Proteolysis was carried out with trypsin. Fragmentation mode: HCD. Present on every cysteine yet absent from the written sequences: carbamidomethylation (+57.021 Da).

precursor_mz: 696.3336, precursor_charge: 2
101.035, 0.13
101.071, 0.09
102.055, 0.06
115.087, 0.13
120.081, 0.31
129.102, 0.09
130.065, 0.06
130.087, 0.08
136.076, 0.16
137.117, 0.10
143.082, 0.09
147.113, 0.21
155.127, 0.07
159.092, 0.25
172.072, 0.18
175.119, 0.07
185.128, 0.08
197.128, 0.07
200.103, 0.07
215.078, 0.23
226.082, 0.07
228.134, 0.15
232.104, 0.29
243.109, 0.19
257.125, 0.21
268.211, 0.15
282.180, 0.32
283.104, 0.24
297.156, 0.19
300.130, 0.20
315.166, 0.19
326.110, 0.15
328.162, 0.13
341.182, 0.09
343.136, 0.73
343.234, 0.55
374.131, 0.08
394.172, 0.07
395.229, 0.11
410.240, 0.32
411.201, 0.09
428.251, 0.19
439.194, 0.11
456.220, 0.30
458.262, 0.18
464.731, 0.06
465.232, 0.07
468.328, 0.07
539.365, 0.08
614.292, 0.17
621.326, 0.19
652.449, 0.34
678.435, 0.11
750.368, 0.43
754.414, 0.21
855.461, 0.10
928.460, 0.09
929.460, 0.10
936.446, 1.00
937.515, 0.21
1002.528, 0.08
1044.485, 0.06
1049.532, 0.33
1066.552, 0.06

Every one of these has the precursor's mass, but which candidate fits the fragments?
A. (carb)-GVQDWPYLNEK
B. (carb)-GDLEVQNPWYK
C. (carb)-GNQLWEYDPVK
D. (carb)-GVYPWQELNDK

Chosen: C ((carb)-GNQLWEYDPVK).

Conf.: very strong, 99%
Annotated peaks:
y1	147.113
y3	343.234
y4	458.262
y5	621.326
y6	750.368
y7	936.446
y8	1049.532
b1	101.035
b2	215.078
b3	343.136
b4	456.220
y1-H2O	129.102
y1-NH3	130.087
b3-NH3	326.110
b4-NH3	439.194
PV internal	197.128
NQ internal	243.109
immonium Q	101.071
immonium E	102.055
immonium Y	136.076
immonium W	159.092